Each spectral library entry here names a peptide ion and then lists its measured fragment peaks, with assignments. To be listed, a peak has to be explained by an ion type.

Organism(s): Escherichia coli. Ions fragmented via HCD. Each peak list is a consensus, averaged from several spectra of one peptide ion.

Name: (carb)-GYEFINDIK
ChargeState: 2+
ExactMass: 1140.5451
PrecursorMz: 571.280
ms2:
  - [136.08, 100, "Y immonium"]
  - [749.42, 25, "y6+"]
  - [264.10, 19, "b2+"]
  - [489.27, 16, "y4+"]
  - [260.20, 16, "y2+"]
  - [602.35, 15, "y5+"]
  - [878.46, 13, "y7+"]
  - [343.16, 13, "internal-IND"]
  - [393.14, 12, "b3+"]
  - [147.11, 11, "y1+"]
  - [490.23, 10, "internal-FIND"]
  - [120.08, 9, "F immonium"]
  - [293.11, 8, "internal-YE"]
  - [129.10, 7, "y1-H2O+"]
  - [375.23, 5, "y3+"]
  - [860.45, 5, "y7-H2O+"]
  - [130.09, 5, "y1-NH3+"]
  - [265.12, 5, "internal-YE-CO"]
  - [102.06, 5, "E immonium"]
  - [230.08, 5, "internal-ND"]
  - [233.17, 4, "internal-FI-CO"]
  - [261.16, 4, "internal-FI"]
  - [472.24, 3, "y4-NH3+"]
  - [236.10, 3, "a2+"]
  - [277.12, 3, "internal-EF"]
  - [201.12, 3, "internal-DI-CO"]
  - [228.13, 2, "internal-IN"]
  - [249.12, 2, "internal-EF-CO"]
  - [101.04, 2, "b1+"]
  - [540.21, 1, "b4+"]
  - [242.19, 1, "y2-H2O+"]
  - [585.33, 1, "y5-NH3+"]
  - [365.15, 1, "a3+"]
  - [456.25, 1, "internal-INDI"]
  - [229.12, 1, "internal-DI"]
  - [440.18, 1, "internal-YEF"]
  - [732.39, 1, "y6-NH3+"]
ID confidence: 99%

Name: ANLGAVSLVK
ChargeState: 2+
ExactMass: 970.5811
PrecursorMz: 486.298
ms2:
  - [186.09, 100, "b2+"]
  - [673.42, 66, "y7+"]
  - [169.06, 36, "b2-NH3+"]
  - [147.11, 34, "y1+"]
  - [129.10, 29, "y1-H2O+"]
  - [246.18, 25, "y2+"]
  - [446.30, 24, "y4+"]
  - [786.51, 22, "y8+"]
  - [130.09, 19, "y1-NH3+"]
  - [545.37, 19, "y5+"]
  - [616.40, 18, "y6+"]
  - [339.17, 16, "b4-NH3+"]
  - [158.09, 14, "a2+"]
  - [201.12, 8, "internal-SL"]
  - [359.27, 8, "y3+"]
  - [101.07, 7, "internal-GA-CO"]
  - [240.13, 6, "internal-AVS-H2O"]
  - [315.17, 6, "internal-GAVS"]
  - [183.11, 6, "internal-SL-H2O"]
  - [258.14, 5, "internal-AVS"]
  - [242.15, 5, "internal-LGA"]
  - [129.07, 5, "internal-GA"]
  - [299.17, 4, "b3+"]
  - [173.13, 4, "internal-SL-CO"]
  - [282.14, 4, "b3-NH3+"]
  - [228.17, 4, "y2-H2O+"]
  - [187.11, 4, "internal-VS"]
ID confidence: 99%